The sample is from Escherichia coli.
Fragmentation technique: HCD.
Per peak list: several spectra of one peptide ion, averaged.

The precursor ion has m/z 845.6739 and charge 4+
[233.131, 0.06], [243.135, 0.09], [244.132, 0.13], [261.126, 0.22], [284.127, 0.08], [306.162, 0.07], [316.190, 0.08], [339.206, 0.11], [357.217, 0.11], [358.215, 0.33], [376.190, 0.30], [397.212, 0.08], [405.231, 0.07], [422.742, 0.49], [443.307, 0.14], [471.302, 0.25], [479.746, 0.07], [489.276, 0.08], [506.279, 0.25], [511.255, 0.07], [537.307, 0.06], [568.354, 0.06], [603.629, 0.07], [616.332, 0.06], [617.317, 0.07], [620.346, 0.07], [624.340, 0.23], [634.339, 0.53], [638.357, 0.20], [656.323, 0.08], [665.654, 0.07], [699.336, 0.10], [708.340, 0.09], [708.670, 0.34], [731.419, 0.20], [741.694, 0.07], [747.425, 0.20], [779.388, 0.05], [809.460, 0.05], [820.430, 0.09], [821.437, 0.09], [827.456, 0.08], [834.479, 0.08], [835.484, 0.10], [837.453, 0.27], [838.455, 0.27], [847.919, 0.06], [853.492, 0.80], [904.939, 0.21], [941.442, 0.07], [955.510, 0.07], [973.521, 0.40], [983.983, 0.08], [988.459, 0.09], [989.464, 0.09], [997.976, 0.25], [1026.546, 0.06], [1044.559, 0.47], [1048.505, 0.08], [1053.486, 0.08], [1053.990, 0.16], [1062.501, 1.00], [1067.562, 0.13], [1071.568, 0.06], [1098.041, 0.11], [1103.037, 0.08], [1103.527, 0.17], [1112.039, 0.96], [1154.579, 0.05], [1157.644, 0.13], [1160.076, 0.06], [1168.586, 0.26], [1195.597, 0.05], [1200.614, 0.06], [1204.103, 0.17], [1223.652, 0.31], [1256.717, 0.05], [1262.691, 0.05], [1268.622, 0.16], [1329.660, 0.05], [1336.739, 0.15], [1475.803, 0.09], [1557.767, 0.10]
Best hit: LEVNHDHLLEELDHNWEVLAEPIQTVMR
Certainty: near certain
Molecular formula: C149H231N41O47S
Monoisotopic mass: 3378.6667 Da
Intensity explained: 57%
Backbone bonds with an ion: 20 of 27
Ion assignments:
b17^2+	1062.501
b18^2+	1112.039
y5	634.339
y7^2+	422.742
y9	1044.559
y8	973.521
b17^3+	708.670
b19^2+	1168.586
b16^2+	997.976
y4	506.279
b15^2+	904.939
y6	747.425
b18-NH3^2+	1103.527
b20^2+	1204.103
b17-NH3^2+	1053.990
b21^2+	1268.622
y10	1157.644
int PIQ	339.206
b13	1557.767
b6	708.340
b16-NH3^2+	989.464
b2	243.135
b11-H2O^2+	656.323
y7-NH3	827.456
b18-H2O^2+	1103.037
b18^3+	741.694
y8-H2O	955.510
b16^3+	665.654
y5-NH3	617.317
y11-NH3^2+	620.346
b15^3+	603.629
y2	306.162
b8^2+	479.746
y3	405.231
b19-NH3^2+	1160.076
y9-H2O	1026.546
b10	1200.614
b9	1071.568
b14^2+	847.919
y5-H2O	616.332
b11	1329.660
b13^2+	779.388
y11	1256.717